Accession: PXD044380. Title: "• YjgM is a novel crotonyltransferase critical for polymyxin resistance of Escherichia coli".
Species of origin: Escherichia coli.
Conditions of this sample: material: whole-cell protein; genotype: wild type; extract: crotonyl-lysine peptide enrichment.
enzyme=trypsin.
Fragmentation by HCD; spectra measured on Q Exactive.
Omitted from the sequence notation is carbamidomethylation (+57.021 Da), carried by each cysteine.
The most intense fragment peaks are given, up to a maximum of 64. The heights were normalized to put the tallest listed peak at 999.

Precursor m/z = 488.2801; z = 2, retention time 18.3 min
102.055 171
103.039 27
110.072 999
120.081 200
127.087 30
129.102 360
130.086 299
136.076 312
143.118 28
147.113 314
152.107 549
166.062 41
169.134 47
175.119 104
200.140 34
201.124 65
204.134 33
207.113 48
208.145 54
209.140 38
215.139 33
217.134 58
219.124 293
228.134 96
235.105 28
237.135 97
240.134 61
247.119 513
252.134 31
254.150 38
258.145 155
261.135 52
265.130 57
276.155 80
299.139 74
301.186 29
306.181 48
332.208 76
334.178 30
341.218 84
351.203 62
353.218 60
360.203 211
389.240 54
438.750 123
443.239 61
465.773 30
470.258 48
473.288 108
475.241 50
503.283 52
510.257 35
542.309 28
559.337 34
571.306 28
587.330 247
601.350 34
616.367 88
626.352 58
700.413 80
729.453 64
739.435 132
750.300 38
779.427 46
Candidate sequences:
* K[+68.0262]GVISFEK (99%)
Molecular formula: C46H74N10O13; Precursor mass error: +2.0 ppm; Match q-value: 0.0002; Protein's organism: Escherichia coli; Residues whose order the peaks leave open: S5-F6
Assignments:
102.055 171 E immonium
103.039 27 ?
110.072 999 ?
120.081 200 F immonium
127.087 30 ?
129.102 360 y1-H2O
130.086 299 y1-NH3
136.076 312 ?
143.118 28 ?
147.113 314 y1
152.107 549 ?
166.062 41 ?
169.134 47 a1
175.119 104 ?
200.140 34 ?
201.124 65 ?
204.134 33 ?
207.113 48 ?
208.145 54 ?
209.140 38 ?
215.139 33 ?
217.134 58 ?
219.124 293 ?
228.134 96 ?
235.105 28 ?
237.135 97 ?
240.134 61 ?
247.119 513 y4-NH3^2+
252.134 31 ?
254.150 38 b2
258.145 155 y2-H2O
261.135 52 ?
265.130 57 ?
276.155 80 y2
299.139 74 ?
301.186 29 ?
306.181 48 ?
332.208 76 ?
334.178 30 ?
341.218 84 ?
351.203 62 ?
353.218 60 b3
360.203 211 ?
389.240 54 ?
438.750 123 ?
443.239 61 ?
465.773 30 ?
470.258 48 ?
473.288 108 ?
475.241 50 ?
503.283 52 ?
510.257 35 y4
542.309 28 ?
559.337 34 ?
571.306 28 ?
587.330 247 ?
601.350 34 ?
616.367 88 ?
626.352 58 ?
700.413 80 ?
729.453 64 ?
739.435 132 ?
750.300 38 ?
779.427 46 y7